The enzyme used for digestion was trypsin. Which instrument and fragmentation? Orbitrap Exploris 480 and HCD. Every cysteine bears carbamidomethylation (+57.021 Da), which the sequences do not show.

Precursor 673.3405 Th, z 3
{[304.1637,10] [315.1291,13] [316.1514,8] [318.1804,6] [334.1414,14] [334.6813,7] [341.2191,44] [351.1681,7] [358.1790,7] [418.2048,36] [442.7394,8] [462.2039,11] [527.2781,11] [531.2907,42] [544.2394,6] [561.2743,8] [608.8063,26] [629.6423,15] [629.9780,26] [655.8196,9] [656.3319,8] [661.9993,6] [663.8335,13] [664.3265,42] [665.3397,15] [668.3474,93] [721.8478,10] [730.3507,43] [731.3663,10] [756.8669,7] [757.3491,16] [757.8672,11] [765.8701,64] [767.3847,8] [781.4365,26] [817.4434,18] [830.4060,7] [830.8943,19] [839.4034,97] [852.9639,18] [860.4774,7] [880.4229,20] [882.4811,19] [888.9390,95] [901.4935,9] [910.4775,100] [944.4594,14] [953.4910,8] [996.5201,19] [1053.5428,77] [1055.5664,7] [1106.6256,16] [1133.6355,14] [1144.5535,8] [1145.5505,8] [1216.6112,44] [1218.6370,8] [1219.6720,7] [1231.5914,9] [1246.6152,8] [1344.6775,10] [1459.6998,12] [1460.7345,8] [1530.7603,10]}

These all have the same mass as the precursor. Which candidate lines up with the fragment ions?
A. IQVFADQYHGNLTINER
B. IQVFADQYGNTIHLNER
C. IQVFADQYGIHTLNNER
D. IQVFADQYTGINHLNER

It's B: IQVFADQYGNTIHLNER. Ion types: b and y; matched: 14 for A, 19 for B, 14 for C and 16 for D.

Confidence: 0.99
Assignments: {"839.4034": "y14++", "888.9390": "y15++", "668.3474": "y5", "1053.5428": "y9", "765.8701": "y13++", "341.2191": "b3", "1216.6112": "y10", "730.3507": "y12++", "664.3265": "y11-NH3++", "531.2907": "y4", "418.2048": "y3", "781.4365": "y6", "608.8063": "y10++", "880.4229": "y15-NH3++", "830.8943": "y14-NH3++", "882.4811": "y7", "996.5201": "y8", "757.3491": "y13-NH3++", "334.1414": "internal FAD", "944.4594": "y16-NH3++", "663.8335": "y11-H2O++", "315.1291": "internal ADQ", "1459.6998": "y12", "527.2781": "y9++", "304.1637": "y2", "721.8478": "y12-NH3++", "1344.6775": "y11", "656.3319": "b6-H2O", "756.8669": "y13-H2O++", "334.6813": "y5++", "830.4060": "y14-H2O++", "318.1804": "internal VFA"}